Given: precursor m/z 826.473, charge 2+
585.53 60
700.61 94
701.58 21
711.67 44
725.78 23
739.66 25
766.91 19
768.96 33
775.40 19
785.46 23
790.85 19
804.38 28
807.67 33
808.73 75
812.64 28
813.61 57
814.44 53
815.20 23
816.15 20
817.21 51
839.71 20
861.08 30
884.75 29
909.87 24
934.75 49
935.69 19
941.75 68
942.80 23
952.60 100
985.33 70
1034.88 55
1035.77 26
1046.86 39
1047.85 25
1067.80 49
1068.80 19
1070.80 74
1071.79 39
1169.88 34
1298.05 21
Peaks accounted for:
952.60 → b11
700.61 → y6
1070.80 → y10
941.75 → y9
585.53 → y5
813.61 → y7
934.75 → b11-H2O
1067.80 → b12
711.67 → b8
1071.79 → y10 13C
1169.88 → y11
884.75 → y8
725.78 → y15-H2O^2
942.80 → y9 13C
701.58 → y6 13C
1298.05 → y13
839.71 → b10
1068.80 → b12 13C
935.69 → b11-H2O 13C
Top hit: LAVAGAVEGALDPTVLR [99%]
Molecular formula: C73H126N20O23
Bonds covered: 8 of 16
Order taken from the database: L1-A4, G5-A6, P13-R17

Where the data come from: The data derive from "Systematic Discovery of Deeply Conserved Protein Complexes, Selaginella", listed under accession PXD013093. The sample originates from Selaginella moellendorffii. Recorded for this sample: run type: fraction series; material: green tissue; extract: native protein extract, size exclusion chromatography; fraction: SEC fraction 12. The digest was prepared with trypsin. Spectra from Orbitrap Fusion Lumos. The fragment scans are low resolution (about ±0.5 m/z).